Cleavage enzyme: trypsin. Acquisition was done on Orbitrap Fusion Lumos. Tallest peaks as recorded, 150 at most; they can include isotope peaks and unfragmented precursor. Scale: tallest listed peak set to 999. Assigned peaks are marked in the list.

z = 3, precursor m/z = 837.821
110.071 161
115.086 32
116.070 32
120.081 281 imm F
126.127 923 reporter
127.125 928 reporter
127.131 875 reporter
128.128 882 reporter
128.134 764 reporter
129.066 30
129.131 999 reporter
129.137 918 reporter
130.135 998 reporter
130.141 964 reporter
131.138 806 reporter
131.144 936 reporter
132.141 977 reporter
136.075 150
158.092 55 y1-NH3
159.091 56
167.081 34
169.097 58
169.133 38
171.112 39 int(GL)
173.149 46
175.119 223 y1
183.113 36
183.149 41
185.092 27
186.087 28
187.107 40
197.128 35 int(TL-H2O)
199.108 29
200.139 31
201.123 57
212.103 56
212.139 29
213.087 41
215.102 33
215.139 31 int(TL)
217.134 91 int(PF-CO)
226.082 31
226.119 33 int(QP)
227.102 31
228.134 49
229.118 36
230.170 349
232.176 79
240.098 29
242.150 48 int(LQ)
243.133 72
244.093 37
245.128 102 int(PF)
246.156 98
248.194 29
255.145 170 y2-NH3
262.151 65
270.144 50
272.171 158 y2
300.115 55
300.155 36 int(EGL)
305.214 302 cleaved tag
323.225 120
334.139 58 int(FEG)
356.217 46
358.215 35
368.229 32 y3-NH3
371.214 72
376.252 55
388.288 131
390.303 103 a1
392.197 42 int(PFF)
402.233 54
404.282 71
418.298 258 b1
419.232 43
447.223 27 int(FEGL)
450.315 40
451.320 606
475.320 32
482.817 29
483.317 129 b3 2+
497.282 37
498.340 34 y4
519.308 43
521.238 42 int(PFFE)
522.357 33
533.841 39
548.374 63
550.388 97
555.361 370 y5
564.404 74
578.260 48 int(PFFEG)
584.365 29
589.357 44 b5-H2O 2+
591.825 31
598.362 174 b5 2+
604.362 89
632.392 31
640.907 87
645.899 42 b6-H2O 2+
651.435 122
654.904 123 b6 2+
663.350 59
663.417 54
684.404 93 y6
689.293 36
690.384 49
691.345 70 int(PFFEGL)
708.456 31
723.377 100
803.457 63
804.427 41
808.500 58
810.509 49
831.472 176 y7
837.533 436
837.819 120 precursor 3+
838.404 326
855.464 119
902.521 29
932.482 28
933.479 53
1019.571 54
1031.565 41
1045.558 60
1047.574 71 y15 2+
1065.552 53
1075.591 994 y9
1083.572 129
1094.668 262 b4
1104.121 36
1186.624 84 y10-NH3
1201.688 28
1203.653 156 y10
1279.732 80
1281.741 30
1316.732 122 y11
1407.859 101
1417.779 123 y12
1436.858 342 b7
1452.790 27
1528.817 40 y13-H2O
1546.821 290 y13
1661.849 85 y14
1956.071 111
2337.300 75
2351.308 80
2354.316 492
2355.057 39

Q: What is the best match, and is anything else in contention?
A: (+304.21)-LK(+304.21)DETLQPFFEGLLPR (confidence 99%)
Probable second peptide in the scan: (+304.21)-IEQQVEVEADDMISAVK(+304.21) (3+, m/z 838.12): y1 451.320, y2 550.388, y4 708.456, b4 803.457, b5 902.521, b6 1031.565